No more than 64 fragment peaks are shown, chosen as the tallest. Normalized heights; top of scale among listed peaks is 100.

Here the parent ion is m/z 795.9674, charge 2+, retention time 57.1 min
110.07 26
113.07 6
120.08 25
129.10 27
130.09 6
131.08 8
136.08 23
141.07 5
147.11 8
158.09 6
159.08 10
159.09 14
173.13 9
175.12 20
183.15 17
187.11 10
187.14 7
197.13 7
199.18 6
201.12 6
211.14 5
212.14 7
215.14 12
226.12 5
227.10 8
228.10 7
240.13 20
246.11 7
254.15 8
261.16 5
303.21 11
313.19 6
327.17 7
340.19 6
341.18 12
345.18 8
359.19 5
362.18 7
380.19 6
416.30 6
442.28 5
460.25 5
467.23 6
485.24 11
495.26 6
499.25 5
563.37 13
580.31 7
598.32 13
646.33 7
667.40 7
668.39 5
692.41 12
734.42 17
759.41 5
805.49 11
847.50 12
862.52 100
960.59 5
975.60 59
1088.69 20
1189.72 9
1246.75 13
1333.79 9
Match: GTVSGTLIGLEFIRK
P(correct): 0.99
Runners-up: none in contention
Formula: C72H123N19O21; Calculated monoisotopic mass: 1589.9141 Da; Precursor error: +3.9 ppm; Bonds covered: 13 of 14; Species: Homo sapiens; Measured neutral mass: 1589.920 Da
Interpreted peaks: 120.08 is imm F, 129.10 is y1-18, 130.09 is y1-17, 131.08 is a2, 141.07 is b2-18, 147.11 is y1, 159.08 is b2, 173.13 is internal TV-28, 187.11 is internal VS, 187.14 is internal TL-28, 197.13 is internal TL-18, 201.12 is internal TV, 215.14 is internal TL, 228.10 is internal SGT-18, 240.13 is b3-18, 246.11 is internal SGT, 303.21 is y2, 327.17 is b4-18, 345.18 is b4, 359.19 is internal SGTL, 416.30 is y3, 485.24 is b6-18, 563.37 is y4, 598.32 is b7-18, 667.40 is y12(2+), 692.41 is y5, 805.49 is y6, 862.52 is y7, 975.60 is y8, 1088.69 is y9, 1189.72 is y10, 1246.75 is y11, 1333.79 is y12

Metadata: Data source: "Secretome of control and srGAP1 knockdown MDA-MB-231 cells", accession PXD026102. Material from Homo sapiens was analysed. The sample: strain: MDA-MB-231; material: conditioned medium (secretome); health: breast cancer; time: 48 h conditioning. Peptides were generated by digestion with trypsin. The instrument in this experiment was Q Exactive HF.